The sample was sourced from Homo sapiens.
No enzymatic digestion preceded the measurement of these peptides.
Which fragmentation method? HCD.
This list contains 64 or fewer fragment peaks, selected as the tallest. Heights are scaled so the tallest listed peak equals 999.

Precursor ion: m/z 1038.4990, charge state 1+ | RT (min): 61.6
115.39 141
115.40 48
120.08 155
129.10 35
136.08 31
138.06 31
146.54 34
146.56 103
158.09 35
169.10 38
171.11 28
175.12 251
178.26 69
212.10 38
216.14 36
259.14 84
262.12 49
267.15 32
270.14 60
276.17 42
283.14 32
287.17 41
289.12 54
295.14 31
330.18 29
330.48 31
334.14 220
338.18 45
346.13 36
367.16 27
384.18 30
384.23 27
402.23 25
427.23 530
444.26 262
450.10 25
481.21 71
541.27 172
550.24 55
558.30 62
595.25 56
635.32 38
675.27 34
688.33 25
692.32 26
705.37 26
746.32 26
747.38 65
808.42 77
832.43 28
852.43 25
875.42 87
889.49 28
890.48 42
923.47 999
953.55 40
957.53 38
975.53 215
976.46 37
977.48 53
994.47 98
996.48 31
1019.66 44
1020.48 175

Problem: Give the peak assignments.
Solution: 175.12 (y1 +R); 276.17 (y2 +T); 444.26 (y4 +PA); 558.30 (y5 +N); 705.37 (y6 +F); 852.43 (y7 +F); 923.47 (y8 +A); 334.14 (b3 +DAF); 481.21 (b4 +F); 595.25 (b5 +N); 427.23 (y4-NH3); 541.27 (y5-NH3); 675.27 (b6-NH3); 746.32 (b7-NH3); 1020.48 (prec-H2O); 169.10 (int PA); 212.10 (int NP); 262.12 (int FN); 267.15 (int FF-CO); 270.14 (int PAT); 283.14 (int NPA); 295.14 (int FF); 120.08 (immonium F)

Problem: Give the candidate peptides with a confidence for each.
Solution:
- DAFFNPATR (prob. 99%)

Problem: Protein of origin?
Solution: Anoctamin-6 (ANO6, Q4KMQ2), residues 200 to 208.